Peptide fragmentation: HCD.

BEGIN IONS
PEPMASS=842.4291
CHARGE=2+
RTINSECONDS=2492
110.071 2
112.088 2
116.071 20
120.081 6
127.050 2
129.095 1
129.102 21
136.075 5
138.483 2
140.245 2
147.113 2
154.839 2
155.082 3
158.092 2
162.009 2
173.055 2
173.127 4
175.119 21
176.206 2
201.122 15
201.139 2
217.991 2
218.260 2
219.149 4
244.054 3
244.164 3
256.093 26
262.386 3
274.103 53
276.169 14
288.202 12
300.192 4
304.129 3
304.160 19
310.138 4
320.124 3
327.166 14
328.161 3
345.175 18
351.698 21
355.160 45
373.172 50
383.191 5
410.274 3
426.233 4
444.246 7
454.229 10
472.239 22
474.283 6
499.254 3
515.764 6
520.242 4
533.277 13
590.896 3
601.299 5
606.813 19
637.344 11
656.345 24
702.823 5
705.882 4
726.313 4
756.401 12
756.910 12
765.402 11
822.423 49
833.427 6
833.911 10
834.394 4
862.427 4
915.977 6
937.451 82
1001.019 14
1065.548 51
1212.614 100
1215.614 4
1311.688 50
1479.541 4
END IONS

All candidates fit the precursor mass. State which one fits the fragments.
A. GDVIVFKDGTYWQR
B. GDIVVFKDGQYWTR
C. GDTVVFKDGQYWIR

Candidate C: GDTVVFKDGQYWIR.

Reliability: high
Peak identities: 112.088: Imm-R-NH3; 120.081: Imm-F; 136.075: Imm-Y; 158.092: y_1-NH3+; 173.055: b_2+; 173.127: internal-TV-CO; 175.119: y_1+; 201.122: internal-TV; 256.093: b_3-H2O+; 274.103: b_3+; 276.169: internal-FK; 288.202: y_2+; 300.192: internal-TVV; 345.175: a_4+; 355.160: b_4-H2O+; 373.172: b_4+; 444.246: a_5+; 454.229: b_5-H2O+; 472.239: b_5+; 474.283: y_3+; 533.277: y_8++; 601.299: b_6-H2O+; 606.813: y_9++; 637.344: y_4+; 656.345: y_10++; 705.882: y_11++; 756.401: y_12++; 765.402: y_5+; 822.423: y_6+; 833.427: precursor-H2O++; 833.911: precursor-NH3++; 862.427: b_8+; 937.451: y_7+; 1065.548: y_8+; 1212.614: y_9+; 1311.688: y_10+